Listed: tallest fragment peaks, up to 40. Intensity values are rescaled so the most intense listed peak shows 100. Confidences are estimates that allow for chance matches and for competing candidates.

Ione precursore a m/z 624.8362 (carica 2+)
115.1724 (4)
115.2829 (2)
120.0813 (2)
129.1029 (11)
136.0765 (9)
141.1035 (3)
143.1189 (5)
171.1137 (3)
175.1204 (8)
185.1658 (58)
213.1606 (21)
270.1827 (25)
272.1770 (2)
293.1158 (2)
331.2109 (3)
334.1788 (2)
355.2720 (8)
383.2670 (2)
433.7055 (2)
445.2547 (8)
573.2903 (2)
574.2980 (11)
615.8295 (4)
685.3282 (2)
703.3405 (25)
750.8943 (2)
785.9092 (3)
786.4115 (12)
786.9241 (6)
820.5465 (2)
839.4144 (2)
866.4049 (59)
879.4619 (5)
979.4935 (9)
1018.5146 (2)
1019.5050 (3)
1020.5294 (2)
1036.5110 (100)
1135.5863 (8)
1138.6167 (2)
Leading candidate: LVGLYEENGVR
Probability: 0.99
Modified residues: none
Chemical formula: C55H89N15O18
Theoretical neutral mass: 1247.6510 Da
Matched intensity: 88%
Bond coverage: 9 of 10
Protein match: Glutamate mutase epsilon subunit (glmE, A0A8S0VVH7)
Location: 200-210
Protein's organism: Acididesulfobacillus acetoxydans
Observed mass: 1247.658 Da
Matched peaks:
136.0765	imm Y
143.1189	internal-GL-CO
171.1137	internal-GL
175.1204	y1
185.1658	a2
213.1606	b2
270.1827	b3
293.1158	internal-YE
331.2109	y3
334.1788	internal-GLY
355.2720	a4
383.2670	b4
433.7055	y7++
445.2547	y4
574.2980	y5
615.8295	precursor-H2O++
685.3282	y6-H2O
703.3405	y6
786.4115	b7-H2O
866.4049	y7
979.4935	y8
1036.5110	y9
1135.5863	y10

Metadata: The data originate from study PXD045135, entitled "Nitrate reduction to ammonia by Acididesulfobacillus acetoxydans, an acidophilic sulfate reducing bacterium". The sample analysed here came from Acididesulfobacillus acetoxydans. Sample details: strain: DSM 29876; material: cells; medium: anoxic basal medium with glycerol and yeast extract; time: mid-exponential phase; treatment: nitrate as electron acceptor (20 mM nitrate). The protease used was trypsin. Fragmentation: HCD; instrument: Orbitrap Exploris 480.